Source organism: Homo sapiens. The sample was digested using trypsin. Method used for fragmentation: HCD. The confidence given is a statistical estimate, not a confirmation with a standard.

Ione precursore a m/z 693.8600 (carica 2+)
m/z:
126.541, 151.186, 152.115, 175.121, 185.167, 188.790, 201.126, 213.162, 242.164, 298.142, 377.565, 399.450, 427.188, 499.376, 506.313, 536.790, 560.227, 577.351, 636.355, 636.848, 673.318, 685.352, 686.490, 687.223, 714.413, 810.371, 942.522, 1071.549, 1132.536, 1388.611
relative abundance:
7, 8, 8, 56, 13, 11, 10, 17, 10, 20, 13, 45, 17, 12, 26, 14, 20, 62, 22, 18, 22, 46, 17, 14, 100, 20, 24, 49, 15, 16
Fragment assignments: 175.121 (y1) | 506.313 (y4) | 577.351 (y5) | 714.413 (y6) | 942.522 (y8) | 636.355 (y11++) | 560.227 (b5) | 673.318 (b6) | 810.371 (b7) | 298.142 (b3-H2O) | 427.188 (b4-H2O) | 685.352 (p-NH3++) | 201.126 (SI internal)
Leading candidate: N(+0.98)SIEDIHAFAIR (prob. 0.99)
Modified residues: deamidation on N1
Molecular formula: C61H95N17O20
Calculated mass: 1385.6939 Da
Error: +8.3 ppm
Cleavages seen: 7 of 11
Source protein: Protein FAM114A2 (FAM114A2, Q9NRY5)
Neutral mass: 1385.705 Da